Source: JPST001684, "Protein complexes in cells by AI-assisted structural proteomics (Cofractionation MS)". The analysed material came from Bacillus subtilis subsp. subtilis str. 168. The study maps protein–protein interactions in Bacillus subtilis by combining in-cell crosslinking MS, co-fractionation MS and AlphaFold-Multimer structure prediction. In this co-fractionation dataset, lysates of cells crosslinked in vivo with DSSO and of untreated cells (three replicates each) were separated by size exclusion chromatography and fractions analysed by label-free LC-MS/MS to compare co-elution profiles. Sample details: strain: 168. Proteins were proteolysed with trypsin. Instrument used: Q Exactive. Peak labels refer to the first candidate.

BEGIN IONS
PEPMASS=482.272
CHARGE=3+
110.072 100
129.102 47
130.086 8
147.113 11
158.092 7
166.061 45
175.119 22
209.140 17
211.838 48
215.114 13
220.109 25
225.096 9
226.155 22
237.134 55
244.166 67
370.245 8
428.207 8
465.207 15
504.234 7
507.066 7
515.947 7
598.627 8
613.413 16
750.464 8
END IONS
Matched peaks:
* 147.113 = y1
* 244.166 = y2
* 750.464 = y7
* 237.134 = b2
* 129.102 = y1-H2O
* 130.086 = y1-NH3
* 226.155 = y2-H2O
* 209.140 = a2
* 370.245 = int. AGKI
* 110.072 = immonium H
Likeliest peptide: VHSGNTVHAGKIPK, 90%
PTMs: none | Elemental formula: C63H105N21O18 | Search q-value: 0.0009 | Protein's organism: Bacillus subtilis | Observed mass: 1443.794 Da | Order not shown by the fragments: V1-H2, S3-V7, H8-I12